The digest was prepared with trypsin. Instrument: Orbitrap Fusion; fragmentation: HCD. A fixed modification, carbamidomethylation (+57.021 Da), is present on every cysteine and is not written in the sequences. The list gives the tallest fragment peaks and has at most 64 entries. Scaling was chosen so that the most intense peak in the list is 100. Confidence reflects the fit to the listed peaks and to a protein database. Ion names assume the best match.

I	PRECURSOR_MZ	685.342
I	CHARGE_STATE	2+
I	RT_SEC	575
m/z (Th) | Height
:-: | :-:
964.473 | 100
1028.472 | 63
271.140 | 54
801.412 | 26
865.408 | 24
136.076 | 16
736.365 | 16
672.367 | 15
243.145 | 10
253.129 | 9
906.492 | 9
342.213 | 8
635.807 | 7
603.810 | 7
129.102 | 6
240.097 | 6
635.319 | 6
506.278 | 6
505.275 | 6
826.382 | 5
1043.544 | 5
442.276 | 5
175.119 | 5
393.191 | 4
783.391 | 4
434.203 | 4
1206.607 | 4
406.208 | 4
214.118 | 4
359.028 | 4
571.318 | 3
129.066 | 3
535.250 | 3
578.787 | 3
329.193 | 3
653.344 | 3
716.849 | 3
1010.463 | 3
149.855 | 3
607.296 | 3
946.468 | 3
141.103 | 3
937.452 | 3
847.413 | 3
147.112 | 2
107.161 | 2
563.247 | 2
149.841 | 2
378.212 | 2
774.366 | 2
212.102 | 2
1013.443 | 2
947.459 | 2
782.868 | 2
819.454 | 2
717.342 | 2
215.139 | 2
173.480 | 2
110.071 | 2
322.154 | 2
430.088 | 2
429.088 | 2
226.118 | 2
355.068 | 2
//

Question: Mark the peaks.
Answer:
mz,ion
136.076,imm. Y
175.119,y1
322.154,y2
329.193,y3-CH4SO
342.213,b2
393.191,y3
442.276,y4-CH4SO
505.275,b3
506.278,y4
535.250,K[GG]YE internal
571.318,y5-CH4SO
603.810,y9-CH4SO++
635.319,y5
635.807,y9++
653.344,precursor-CH4SO++
672.367,y6-CH4SO
736.365,y6
801.412,y7-CH4SO
865.408,y7
964.473,y8-CH4SO
1010.463,y8-H2O
1028.472,y8
1206.607,y9-CH4SO

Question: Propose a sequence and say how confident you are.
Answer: VK[GG]YETELAM[Oxidation]R
Confidence: confident, 99%
Lower-ranked matches: none